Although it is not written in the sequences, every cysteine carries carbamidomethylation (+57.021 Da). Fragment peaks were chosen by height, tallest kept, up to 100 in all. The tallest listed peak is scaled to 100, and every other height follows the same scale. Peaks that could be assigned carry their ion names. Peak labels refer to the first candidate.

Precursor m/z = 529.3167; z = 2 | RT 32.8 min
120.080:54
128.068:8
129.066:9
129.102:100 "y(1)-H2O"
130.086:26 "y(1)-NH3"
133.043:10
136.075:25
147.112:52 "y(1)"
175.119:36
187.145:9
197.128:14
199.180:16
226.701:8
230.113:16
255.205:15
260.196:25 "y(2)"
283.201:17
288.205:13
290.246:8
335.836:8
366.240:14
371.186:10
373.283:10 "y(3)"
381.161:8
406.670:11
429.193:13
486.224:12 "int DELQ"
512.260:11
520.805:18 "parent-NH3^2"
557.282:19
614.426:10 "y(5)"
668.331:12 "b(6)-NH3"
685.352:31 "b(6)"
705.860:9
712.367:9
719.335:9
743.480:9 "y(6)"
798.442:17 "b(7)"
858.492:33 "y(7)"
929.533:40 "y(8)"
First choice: KADELQILK, 99%
Modified residues: none
Elemental formula: C47H84N12O15
Share of listed intensity explained: 51%
Cleavages seen: 7 of 8
Observed mass: 1056.619 Da
Order not shown by the fragments: L5-Q6

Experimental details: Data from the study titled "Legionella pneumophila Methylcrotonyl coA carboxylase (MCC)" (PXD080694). Species in the dataset: Legionella pneumophila subsp. pneumophila and Legionella pneumophila subsp. pneumophila str. Philadelphia 1. Experimental condition: strain: Philadelphia 1 (ATCC 33152); extract: StrepXT affinity purification, SDS-PAGE gel band. Digestion was done with trypsin. The spectra were recorded on Orbitrap Exploris 240.